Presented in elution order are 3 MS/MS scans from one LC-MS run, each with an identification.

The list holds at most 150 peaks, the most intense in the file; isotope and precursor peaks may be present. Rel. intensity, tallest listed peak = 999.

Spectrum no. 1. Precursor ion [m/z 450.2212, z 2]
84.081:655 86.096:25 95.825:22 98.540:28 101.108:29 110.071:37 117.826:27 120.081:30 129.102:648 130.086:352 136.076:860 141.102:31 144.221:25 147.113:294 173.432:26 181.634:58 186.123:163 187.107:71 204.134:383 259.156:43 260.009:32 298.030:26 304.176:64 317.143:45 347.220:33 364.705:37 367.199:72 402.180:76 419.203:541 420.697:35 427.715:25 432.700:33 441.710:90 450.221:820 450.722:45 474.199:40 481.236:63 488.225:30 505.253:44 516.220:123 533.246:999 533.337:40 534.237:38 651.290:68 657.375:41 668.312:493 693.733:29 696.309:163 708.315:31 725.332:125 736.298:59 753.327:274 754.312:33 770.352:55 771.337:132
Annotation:
ion	m/z
y1	147.11
y2	204.13
y3	367.20
y4	481.24
b2	304.18
b3	419.20
b4	533.25
b5	696.31
b6	753.33
y1-H2O	129.10
y1-NH3	130.09
y2-H2O	186.12
y2-NH3	187.11
b3-NH3	402.18
b4-NH3	516.22
b6-NH3	736.30
a4	505.25
a5	668.31
a6	725.33
p-NH3 2+	441.71
p 2+	450.22
immonium K-NH3	84.08
immonium K	101.11
immonium F	120.08
immonium Y	136.08
p 2+ 13C	450.72
Likeliest peptide: RFDNYGK (confident)
PTMs: none
Monoisotopic mass: 898.4297 Da
Precursor error: -2.1 ppm
Cleavages seen: 5 of 6
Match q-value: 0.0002
Observed mass: 898.428 Da

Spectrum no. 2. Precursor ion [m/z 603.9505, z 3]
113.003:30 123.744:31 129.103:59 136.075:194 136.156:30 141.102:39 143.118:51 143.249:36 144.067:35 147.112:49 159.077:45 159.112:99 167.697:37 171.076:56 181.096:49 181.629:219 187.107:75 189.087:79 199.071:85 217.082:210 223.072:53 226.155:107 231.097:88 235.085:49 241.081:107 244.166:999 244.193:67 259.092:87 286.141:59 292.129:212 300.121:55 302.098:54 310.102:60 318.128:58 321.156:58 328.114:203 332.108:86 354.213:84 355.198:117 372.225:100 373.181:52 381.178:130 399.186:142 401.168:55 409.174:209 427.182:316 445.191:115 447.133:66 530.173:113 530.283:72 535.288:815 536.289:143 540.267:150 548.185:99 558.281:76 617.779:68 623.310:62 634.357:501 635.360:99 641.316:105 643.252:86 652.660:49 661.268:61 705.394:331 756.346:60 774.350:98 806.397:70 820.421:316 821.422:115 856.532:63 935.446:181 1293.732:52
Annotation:
ion	m/z
y1	147.11
y2	244.17
y3	372.23
y4	535.29
y5	634.36
y6	705.39
y7	820.42
y8	935.45
b2	259.09
b4	445.19
b5	558.28
b7	774.35
y1-H2O	129.10
y2-H2O	226.16
y3-H2O	354.21
y3-NH3	355.20
y11-H2O 2+	617.78
b2-H2O	241.08
b3-H2O	328.11
b4-H2O	427.18
b5-H2O	540.27
b6-H2O	641.32
b7-H2O	756.35
a2	231.10
a3	318.13
a5	530.28
internal-SV-CO	159.11
internal-SV	187.11
internal-ES-CO	189.09
internal-ES-H2O	199.07
internal-ES	217.08
internal-DAV	286.14
internal-YQ	292.13
internal-DDA	302.10
internal-DTD	332.11
internal-DDAV	401.17
internal-DTDD	447.13
immonium Y	136.08
y4 13C	536.29
y5 13C	635.36
y7 13C	821.42
Likeliest peptide: EESVLTDTDDAVYQPK (confident)
PTMs: none
Monoisotopic mass: 1808.8316 Da
Precursor error: -1.1 ppm
Cleavages seen: 12 of 15
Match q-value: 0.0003
Observed mass: 1808.830 Da

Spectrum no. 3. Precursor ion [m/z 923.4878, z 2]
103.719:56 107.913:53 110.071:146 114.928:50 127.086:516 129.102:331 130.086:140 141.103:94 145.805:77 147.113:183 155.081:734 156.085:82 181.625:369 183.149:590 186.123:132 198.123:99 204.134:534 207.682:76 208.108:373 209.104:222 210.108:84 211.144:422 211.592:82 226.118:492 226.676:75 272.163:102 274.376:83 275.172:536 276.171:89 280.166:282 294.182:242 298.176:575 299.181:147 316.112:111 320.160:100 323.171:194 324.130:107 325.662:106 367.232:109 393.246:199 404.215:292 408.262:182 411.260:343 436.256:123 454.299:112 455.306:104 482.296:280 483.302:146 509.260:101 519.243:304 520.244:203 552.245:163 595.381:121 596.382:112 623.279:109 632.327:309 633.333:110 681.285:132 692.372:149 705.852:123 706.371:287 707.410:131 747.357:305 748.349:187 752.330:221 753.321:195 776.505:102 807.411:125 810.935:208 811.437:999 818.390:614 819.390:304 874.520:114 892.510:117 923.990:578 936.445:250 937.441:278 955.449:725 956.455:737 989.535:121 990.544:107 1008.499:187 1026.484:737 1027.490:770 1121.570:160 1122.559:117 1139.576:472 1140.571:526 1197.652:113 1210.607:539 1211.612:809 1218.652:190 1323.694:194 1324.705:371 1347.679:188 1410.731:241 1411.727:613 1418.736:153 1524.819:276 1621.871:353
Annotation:
ion	m/z
y1	147.11
y2	204.13
y3	275.17
y4	404.22
y5	519.24
y6	632.33
y7	747.36
y8	818.39
y9	955.45
y10	1026.48
y11	1139.58
y12	1210.61
y13	1323.69
y14	1410.73
y16 2+	810.94
b2	155.08
b3	226.12
b4	323.17
b5	436.26
b8	707.41
y1-H2O	129.10
y1-NH3	130.09
y2-H2O	186.12
y9-H2O	937.44
y11-H2O	1121.57
b3-H2O	208.11
a2	127.09
a3	198.12
a5	408.26
internal-PL-CO	183.15
internal-AH	209.10
internal-PL	211.14
internal-SLA	272.16
internal-PLS-H2O	280.17
internal-PLS	298.18
internal-HAD	324.13
internal-PLSL	411.26
internal-PLSLA	482.30
internal-PLSLAL	595.38
immonium H	110.07
b2 13C	156.09
internal-AH 13C	210.11
internal-PLS 13C	299.18
internal-PLSLA 13C	483.30
y5 13C	520.24
y6 13C	633.33
y8 13C	819.39
y9 13C	956.46
y10 13C	1027.49
y11 13C	1140.57
Likeliest peptide: GPAPLSLALAHADIDEAGK (confident)
PTMs: none
Monoisotopic mass: 1844.9632 Da
Precursor error: -1.2 ppm
Cleavages seen: 17 of 18
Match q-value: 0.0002
Observed mass: 1844.961 Da

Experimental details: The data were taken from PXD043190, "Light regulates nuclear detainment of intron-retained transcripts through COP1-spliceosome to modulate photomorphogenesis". Sample: Arabidopsis thaliana. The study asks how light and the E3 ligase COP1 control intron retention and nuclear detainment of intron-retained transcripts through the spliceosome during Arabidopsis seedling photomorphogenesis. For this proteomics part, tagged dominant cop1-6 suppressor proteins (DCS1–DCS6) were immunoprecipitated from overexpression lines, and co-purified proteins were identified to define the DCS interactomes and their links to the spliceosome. Sample conditions: genotype: DCS3 overexpression (HA tag); treatment: immunoprecipitation bait DCS3 (HA tag). Proteins were proteolysed with trypsin. Spectra were acquired by HCD fragmentation; the instrument was Orbitrap Fusion.